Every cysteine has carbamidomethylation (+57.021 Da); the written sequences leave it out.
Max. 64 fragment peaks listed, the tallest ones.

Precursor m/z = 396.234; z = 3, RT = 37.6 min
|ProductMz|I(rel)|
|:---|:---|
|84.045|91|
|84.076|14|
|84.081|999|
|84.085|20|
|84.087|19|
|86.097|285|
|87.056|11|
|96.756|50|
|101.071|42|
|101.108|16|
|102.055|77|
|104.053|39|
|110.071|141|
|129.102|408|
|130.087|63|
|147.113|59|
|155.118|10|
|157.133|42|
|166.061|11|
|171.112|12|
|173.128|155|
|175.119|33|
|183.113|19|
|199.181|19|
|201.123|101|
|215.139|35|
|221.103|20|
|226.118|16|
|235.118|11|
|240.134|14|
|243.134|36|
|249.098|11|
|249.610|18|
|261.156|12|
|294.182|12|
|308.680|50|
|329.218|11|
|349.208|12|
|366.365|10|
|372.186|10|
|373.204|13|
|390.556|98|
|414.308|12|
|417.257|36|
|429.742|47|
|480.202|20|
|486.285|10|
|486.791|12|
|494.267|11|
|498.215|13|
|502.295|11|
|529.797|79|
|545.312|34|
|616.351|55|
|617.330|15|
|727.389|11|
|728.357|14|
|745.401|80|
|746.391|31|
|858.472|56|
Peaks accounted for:
y1	147.11
y3	417.26
y4	545.31
y5	616.35
y5^2	308.68
y6	745.40
y6^2	373.20
y7	858.47
y7^2	429.74
y8^2	486.29
y9^2	529.80
b3	329.22
y1-H2O	129.10
y1-NH3	130.09
y6-H2O	727.39
y6-NH3	728.36
a1	101.11
parent-NH3^3	390.56
E-H2O immonium	84.05
K-NH3 immonium	84.08
L/I immonium	86.10
N immonium	87.06
Q immonium	101.07
E immonium	102.06
Call: KSIIEAQNRK
Certainty: 99%
PTMs: none
Elemental formula: C50H91N17O16
Monoisotopic mass: 1185.6830 Da
Explained intensity: 72%
Cleavages seen: 8 of 9
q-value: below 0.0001
Source protein: Ion transport domain-containing protein (TRIADDRAFT_53145, B3RNF3)
Residues: 566-575
Order taken from the database: N8-R9

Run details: Taxonomy: Trichoplax sp. H2. The sample: material: whole animals. Protein cleavage by trypsin. Instrument: Q Exactive, HCD.